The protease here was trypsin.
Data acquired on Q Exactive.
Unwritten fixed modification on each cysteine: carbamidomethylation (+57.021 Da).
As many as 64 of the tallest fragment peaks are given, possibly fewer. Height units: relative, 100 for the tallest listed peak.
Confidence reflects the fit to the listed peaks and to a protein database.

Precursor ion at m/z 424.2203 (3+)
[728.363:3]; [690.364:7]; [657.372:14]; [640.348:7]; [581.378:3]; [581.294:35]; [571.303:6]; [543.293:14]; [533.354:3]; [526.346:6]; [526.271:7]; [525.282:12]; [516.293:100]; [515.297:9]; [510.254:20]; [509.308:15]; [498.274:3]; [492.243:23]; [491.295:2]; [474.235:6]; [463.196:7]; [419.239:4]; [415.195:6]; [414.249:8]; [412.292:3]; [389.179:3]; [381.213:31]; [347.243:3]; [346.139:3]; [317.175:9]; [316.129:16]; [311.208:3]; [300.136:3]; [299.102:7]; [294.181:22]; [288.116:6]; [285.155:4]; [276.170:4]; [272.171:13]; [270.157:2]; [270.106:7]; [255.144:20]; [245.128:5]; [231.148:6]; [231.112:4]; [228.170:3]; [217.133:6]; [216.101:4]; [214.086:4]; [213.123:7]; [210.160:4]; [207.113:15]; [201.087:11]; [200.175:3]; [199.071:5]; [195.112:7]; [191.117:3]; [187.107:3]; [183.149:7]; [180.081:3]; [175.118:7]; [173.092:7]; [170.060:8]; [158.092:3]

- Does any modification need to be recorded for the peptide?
  Negative.

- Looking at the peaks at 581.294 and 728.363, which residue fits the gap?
  Measured gap 147.069 versus residue mass 147.068: a match to phenylalanine (F).

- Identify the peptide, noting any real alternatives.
  KVWEFAESFK (confidence 99%)

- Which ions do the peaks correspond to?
  200.175 -> a2 | 210.160 -> b2-H2O | 228.170 -> b2 | 276.170 -> y2-H2O | 294.181 -> y2 | 381.213 -> y3 | 414.249 -> b3 | 415.195 -> int(VWE) | 463.196 -> int(WEF) | 492.243 -> y4-H2O | 510.254 -> y4 | 515.297 -> a4 | 525.282 -> b4-H2O | 526.271 -> b4-NH3 | 543.293 -> b4 | 581.294 -> y5 | 690.364 -> b5 | 728.363 -> y6

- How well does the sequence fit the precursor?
  The calculated m/z comes out at 424.2204, for an error of -0.2 ppm.

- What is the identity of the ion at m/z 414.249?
  Ion b3 is the peak at m/z 414.249: the first 3 residues (KVW), charge 1+.

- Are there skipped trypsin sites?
  Missed cleavages: 1; C-terminal to K1.

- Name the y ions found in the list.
  y2, y3, y4, y5 and y6.